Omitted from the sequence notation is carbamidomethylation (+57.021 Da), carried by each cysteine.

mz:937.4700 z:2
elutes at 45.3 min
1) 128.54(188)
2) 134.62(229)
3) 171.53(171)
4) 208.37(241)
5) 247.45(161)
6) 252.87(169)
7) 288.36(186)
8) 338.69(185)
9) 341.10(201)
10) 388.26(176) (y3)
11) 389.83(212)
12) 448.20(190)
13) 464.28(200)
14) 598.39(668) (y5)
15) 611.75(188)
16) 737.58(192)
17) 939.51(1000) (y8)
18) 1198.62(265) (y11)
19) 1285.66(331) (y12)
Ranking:
- TSSAELSTSAPDEPLLQK	0.90
PTMs: none | Theoretical neutral mass: 1872.9317 Da | Mass error: -3.3 ppm | Source protein: Serine/threonine-protein kinase D1 (PRKD1, Q15139) | Organism: Homo sapiens | Neutral mass: 1872.925 Da

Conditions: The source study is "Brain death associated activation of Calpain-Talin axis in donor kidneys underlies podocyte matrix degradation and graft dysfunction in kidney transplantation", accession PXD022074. Organism: Homo sapiens. Experimental condition: run type: fraction series; material: kidney cortex biopsy, pooled; fraction: gel slice 07. Protein cleavage by trypsin. The spectra were recorded on Q Exactive HF.